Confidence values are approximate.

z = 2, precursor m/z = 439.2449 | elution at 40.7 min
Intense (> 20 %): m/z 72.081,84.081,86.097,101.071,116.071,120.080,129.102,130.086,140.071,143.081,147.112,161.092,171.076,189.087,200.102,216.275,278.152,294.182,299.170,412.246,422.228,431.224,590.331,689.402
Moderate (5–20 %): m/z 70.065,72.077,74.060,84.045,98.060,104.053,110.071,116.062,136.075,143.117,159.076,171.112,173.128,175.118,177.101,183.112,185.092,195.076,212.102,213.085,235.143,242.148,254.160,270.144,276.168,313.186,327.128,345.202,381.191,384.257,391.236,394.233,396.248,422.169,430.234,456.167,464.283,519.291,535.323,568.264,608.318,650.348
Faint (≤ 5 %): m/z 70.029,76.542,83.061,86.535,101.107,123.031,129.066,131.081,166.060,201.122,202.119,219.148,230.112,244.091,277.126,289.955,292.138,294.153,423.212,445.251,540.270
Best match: STVAQIMK (near certain, 99%)
Elemental formula: C37H68N10O12S; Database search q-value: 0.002; Precursor neutral mass: 876.475 Da; Residues the ladder does not order: S1-T2
Interpreted peaks: 72.081 imm V | 74.060 imm T | 84.045 imm Q-NH3 | 84.081 imm K-NH3 | 86.097 imm L/I | 101.071 imm Q | 101.107 imm K | 104.053 imm M | 129.102 y1-H2O | 130.086 y1-NH3 | 147.112 y1 | 161.092 a2 | 171.076 b2-H2O | 189.087 b2 | 270.144 b3-H2O | 278.152 y2 | 299.170 int(VAQ) | 313.186 int(AQI) | 345.202 y6(2+) | 391.236 y3 | 430.234 precursor-H2O(2+) | 519.291 y4 | 590.331 y5 | 689.402 y6

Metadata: Proteolysis was carried out with trypsin. Spectra from Q Exactive HF-X, fragmentation method HCD.